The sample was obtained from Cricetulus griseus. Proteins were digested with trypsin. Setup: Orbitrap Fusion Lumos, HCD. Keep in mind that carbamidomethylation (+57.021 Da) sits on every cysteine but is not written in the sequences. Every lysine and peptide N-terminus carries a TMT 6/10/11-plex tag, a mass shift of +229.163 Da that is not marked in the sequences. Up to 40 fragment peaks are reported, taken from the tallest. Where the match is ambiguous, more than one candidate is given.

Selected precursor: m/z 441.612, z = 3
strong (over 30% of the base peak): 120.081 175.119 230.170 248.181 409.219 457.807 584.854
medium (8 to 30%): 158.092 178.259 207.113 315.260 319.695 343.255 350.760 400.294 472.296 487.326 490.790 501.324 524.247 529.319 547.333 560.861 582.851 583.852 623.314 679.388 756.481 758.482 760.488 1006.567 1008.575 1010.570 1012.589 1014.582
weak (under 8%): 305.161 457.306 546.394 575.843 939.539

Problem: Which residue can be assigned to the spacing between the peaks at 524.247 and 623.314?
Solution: Difference 99.067, in line with valine (V) (residue mass 99.068).

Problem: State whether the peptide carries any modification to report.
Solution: Nope.

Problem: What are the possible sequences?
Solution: LKVDSFR (confidence 0.99)

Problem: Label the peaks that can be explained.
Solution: 120.081 Imm-F | 158.092 y1-NH3 | 175.119 y1 | 230.170 whole tag | 305.161 y2-NH3 | 315.260 a1 | 343.255 b1 | 350.760 b2++ | 400.294 b3++ | 409.219 y3 | 457.807 b4++ | 490.790 y6++ | 501.324 b5++ | 524.247 y4 | 623.314 y5

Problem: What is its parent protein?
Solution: Proteasome activator complex subunit 3 (Psme3, G3HLZ2), residues 13 to 19.

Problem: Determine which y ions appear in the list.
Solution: y1, y3, y4, y5 and y6.

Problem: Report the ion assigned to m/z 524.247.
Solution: The peak at m/z 524.247 is assigned to y4, which represents the last 4 residues (DSFR), charge 1+.

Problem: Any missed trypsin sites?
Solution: 1 in total, after K2.